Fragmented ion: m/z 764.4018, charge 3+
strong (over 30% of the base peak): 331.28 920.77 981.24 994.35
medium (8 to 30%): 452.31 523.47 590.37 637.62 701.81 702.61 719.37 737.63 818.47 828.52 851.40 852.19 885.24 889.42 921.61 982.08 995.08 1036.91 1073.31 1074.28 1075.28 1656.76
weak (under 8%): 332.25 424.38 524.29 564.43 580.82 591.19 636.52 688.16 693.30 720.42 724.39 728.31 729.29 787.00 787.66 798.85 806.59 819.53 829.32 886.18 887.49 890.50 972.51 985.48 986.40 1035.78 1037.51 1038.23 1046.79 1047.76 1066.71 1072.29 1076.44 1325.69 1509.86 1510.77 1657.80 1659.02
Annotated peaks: 331.28 y(3)+ +VGR; 590.37 y(6)+ +SGD; 719.37 y(7)+ +E; 818.47 y(8)+ +V; 889.42 y(9)+ +A; 828.52 y(16)++; 885.24 y(17)++ +L; 920.77 y(18)++ +A; 452.31 b(1)+ +(itraq8)-F; 523.47 b(2)+ +A; 636.52 b(3)+ +L; 806.59 b(5)+ +GI; 701.81 b(10)++; 737.63 b(11)++ +A; 787.00 b(12)++ +V; 851.40 b(13)++ +E; 981.24 b(16)++ +SGD; 424.38 a(1)+; 524.29 b(2)+ iso1; 591.19 y(6)+ iso1; 720.42 y(7)+ iso1; 890.50 y(9)+ iso1
Call: (itraq8)-FALGIFAINEAVESGDVGR, carrying a sodium ion in place of a proton (+21.982 Da) at an undetermined site
Match probability: 90%
Lower-ranked matches: none
Source protein: IQ motif containing GTPase activating protein 1 (Iqgap1, A0A8I6AJK7); Location: 742-760

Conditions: Species sampled: Rattus rattus. Sample conditions: material: INS-1E insulinoma cells; strain: INS-1E. Proteins were subjected to digestion with trypsin. The instrument in this experiment was LTQ Orbitrap Velos; ions were fragmented by CID. Low-resolution MS/MS; allow 0.5 m/z on fragment masses.